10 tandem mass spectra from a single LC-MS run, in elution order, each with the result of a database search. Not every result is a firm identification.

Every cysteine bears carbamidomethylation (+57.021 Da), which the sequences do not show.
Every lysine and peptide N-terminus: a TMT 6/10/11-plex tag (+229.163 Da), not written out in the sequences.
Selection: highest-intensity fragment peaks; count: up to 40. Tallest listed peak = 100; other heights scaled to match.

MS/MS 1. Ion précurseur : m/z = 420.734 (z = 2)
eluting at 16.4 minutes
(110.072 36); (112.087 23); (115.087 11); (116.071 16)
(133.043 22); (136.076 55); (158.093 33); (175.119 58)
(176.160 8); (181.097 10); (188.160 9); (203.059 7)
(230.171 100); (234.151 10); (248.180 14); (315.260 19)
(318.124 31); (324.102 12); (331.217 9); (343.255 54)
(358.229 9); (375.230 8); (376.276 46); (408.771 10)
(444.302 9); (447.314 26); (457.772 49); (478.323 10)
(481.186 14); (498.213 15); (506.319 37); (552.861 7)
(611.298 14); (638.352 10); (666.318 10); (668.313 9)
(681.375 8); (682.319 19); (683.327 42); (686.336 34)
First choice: none found
Measured neutral mass: 839.453 Da

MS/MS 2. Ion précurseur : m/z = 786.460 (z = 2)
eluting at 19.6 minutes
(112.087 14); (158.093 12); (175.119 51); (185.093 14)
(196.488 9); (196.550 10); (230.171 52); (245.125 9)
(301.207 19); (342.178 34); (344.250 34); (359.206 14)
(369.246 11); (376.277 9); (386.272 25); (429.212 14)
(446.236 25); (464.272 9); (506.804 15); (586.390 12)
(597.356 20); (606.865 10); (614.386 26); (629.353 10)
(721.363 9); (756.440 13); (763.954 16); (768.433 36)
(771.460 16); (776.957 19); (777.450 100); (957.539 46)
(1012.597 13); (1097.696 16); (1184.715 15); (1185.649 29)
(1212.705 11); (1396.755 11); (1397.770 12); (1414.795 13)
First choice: unassigned
Measured neutral mass: 1570.905 Da

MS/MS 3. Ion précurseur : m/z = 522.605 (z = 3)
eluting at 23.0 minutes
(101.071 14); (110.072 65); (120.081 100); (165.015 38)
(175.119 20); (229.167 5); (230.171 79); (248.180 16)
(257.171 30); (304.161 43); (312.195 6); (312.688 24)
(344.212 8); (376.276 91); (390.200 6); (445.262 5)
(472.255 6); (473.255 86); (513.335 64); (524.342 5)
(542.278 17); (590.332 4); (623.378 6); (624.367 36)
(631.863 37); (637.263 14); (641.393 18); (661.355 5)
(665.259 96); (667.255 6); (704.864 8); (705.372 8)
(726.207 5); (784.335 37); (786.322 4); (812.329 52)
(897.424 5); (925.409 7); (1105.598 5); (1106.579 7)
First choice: no peptide assigned
Measured neutral mass: 1564.793 Da

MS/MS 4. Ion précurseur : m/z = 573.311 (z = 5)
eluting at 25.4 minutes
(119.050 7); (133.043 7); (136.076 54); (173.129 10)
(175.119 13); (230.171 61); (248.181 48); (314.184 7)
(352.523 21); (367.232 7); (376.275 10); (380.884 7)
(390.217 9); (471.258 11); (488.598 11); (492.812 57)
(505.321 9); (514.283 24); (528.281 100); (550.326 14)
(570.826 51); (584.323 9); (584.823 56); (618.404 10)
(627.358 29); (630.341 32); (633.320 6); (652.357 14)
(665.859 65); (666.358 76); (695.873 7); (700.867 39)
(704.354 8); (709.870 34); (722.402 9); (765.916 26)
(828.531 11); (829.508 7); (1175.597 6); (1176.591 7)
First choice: unknown
Measured neutral mass: 2861.519 Da

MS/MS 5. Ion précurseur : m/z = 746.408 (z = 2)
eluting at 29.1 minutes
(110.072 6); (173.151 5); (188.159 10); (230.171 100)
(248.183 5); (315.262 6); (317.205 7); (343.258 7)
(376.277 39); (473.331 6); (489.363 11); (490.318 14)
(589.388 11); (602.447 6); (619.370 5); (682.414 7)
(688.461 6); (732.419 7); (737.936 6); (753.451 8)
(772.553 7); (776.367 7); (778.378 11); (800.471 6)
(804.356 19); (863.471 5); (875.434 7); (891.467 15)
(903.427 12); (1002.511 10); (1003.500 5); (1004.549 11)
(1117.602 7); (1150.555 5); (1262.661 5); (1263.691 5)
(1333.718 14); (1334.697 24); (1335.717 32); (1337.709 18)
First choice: no confident match
Measured neutral mass: 1490.801 Da

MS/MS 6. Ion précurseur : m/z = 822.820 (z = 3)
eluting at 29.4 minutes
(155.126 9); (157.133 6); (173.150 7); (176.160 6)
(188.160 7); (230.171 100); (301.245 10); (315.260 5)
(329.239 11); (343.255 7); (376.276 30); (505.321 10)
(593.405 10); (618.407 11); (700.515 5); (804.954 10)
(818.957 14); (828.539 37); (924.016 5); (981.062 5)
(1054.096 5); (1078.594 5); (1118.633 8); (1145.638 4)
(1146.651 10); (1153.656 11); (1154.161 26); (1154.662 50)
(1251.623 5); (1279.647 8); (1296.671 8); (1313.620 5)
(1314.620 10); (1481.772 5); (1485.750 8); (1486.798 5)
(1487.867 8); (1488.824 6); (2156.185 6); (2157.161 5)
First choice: not identified
Measured neutral mass: 2465.438 Da

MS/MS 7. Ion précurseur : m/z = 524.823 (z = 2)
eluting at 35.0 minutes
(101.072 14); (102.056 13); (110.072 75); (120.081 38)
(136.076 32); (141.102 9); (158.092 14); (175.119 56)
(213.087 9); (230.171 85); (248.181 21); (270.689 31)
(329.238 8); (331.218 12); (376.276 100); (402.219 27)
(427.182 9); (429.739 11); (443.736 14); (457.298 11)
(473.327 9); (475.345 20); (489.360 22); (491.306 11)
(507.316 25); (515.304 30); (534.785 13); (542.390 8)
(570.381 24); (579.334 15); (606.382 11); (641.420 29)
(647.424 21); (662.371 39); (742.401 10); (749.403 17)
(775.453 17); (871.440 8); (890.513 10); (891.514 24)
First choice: GDIFLVR (prob. 70%)
Measured neutral mass: 1047.631 Da
Peak assignments: imm F = 120.081 | y1-NH3+ = 158.092 | y1+ = 175.119 | tag ion = 230.171 | b2+ = 402.219 | b3+ = 515.304 | y5+ = 647.424 | b4+ = 662.371 | b5+ = 775.453

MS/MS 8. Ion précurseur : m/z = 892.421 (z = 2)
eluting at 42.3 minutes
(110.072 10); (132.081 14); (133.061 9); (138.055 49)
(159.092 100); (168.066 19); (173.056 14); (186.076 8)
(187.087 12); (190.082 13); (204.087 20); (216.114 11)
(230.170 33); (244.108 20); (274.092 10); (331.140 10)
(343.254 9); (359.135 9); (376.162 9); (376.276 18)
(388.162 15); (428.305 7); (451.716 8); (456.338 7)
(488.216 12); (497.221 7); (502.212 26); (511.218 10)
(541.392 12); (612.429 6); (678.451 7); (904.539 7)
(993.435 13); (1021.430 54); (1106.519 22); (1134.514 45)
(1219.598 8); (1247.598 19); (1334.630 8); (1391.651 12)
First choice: none found
Measured neutral mass: 1782.827 Da

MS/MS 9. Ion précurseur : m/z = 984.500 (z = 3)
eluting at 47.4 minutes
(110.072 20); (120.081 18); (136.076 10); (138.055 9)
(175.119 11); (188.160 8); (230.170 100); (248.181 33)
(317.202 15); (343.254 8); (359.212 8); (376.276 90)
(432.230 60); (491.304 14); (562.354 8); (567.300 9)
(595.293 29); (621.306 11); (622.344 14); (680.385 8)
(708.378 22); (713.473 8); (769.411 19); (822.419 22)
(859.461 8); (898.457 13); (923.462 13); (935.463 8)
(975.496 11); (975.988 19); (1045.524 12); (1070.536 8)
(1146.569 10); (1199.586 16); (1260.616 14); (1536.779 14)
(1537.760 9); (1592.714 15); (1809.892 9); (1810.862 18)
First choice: no confident match
Measured neutral mass: 2950.478 Da

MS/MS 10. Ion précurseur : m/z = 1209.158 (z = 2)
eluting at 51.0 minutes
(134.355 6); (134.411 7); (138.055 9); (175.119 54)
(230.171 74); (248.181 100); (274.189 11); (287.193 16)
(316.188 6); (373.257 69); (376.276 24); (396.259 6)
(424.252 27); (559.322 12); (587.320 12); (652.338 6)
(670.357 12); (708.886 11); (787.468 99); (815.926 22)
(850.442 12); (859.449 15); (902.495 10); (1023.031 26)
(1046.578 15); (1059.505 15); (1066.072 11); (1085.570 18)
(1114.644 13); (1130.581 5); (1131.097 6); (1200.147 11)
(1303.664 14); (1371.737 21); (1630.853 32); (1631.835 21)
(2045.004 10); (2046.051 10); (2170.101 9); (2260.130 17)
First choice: unknown
Measured neutral mass: 2416.301 Da

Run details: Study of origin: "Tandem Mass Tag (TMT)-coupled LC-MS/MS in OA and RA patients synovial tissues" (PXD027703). The sample analysed here came from Homo sapiens. Synovial tissue lysed in SDT buffer (SDS, Tris, DTT), trypsin digestion, TMT labelling, high pH reversed-phase fractionation into fractions, LC-MS/MS on Q Exactive. Recorded for this sample: run type: fraction series; material: synovial tissue; mixed groups: rheumatoid arthritis pools and osteoarthritis pools; extract: high pH reversed-phase peptide fraction. Digested with trypsin. The spectra come from Q Exactive, and fragmentation was by HCD.